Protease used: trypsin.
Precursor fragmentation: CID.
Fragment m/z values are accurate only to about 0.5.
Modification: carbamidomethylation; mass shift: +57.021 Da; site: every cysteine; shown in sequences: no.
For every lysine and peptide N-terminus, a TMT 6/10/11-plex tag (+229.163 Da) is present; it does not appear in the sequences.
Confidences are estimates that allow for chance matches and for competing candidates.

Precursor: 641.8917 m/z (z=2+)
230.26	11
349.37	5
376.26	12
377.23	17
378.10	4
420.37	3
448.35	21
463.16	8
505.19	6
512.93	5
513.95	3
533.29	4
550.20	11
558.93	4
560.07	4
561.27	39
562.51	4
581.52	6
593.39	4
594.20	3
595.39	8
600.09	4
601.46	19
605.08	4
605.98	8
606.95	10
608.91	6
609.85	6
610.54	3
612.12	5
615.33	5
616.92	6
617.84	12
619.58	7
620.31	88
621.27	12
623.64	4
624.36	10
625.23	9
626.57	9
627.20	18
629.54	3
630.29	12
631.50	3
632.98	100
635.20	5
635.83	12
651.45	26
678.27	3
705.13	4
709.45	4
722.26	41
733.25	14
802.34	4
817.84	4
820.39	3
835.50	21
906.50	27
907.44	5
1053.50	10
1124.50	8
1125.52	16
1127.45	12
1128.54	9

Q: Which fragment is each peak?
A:
- y1 +K, 376.26
- y2 +S, 463.16
- y3 +S, 550.20
- y4 +T, 651.45
- y5 +A, 722.26
- y6 +L, 835.50
- y7 +A, 906.50
- b1 +F, 377.23
- b2 +A, 448.35
- b3 +L, 561.27
- b5 +AT, 733.25
- b6 +S, 820.39
- b6-18, 802.34
- a1, 349.37
- a2, 420.37
- parent-18^2, 632.98
- b1+i, 378.10

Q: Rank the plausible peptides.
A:
1. FALATSSK	99%